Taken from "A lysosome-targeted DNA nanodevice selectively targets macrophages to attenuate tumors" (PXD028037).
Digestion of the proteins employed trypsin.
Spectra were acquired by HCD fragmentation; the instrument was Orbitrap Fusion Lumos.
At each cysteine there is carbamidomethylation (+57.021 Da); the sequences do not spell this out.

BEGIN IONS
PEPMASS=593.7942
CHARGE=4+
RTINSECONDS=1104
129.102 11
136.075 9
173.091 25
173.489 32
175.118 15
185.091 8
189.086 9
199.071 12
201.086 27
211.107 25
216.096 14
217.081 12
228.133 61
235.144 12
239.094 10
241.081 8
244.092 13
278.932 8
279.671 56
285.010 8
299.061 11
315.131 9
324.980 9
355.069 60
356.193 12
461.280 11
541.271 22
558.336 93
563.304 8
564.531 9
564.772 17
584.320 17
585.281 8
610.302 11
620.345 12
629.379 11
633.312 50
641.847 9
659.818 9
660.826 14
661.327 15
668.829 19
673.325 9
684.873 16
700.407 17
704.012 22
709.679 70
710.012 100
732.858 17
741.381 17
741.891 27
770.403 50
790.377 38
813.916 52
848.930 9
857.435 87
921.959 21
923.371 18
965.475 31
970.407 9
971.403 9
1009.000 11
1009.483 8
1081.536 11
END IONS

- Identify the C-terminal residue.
  Arginine, i.e. R.

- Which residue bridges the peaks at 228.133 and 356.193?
  The interval measures 128.060 and matches glutamine (Q), residue mass 128.059.

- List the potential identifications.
  VQQSSESSGNSRPQAEAAPGTKR (99%)

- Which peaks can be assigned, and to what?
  {"558.336": "y5+", "857.435": "y17++", "228.133": "b2+", "279.671": "y5++", "813.916": "y16++", "770.403": "y15++", "965.475": "y19++", "201.086": "int(AE)", "741.891": "y14++", "211.107": "b2-NH3+", "173.091": "int(AE-CO)", "921.959": "y18++", "700.407": "y7+", "684.873": "y13++", "175.118": "y1+", "216.096": "int(QS)", "199.071": "int(SE-H2O)", "217.081": "int(SE)", "356.193": "b3+", "461.280": "y4+", "1009.000": "y20++", "629.379": "y6+", "189.086": "int(SE-CO)", "848.930": "y17-NH3++", "563.304": "y11++"}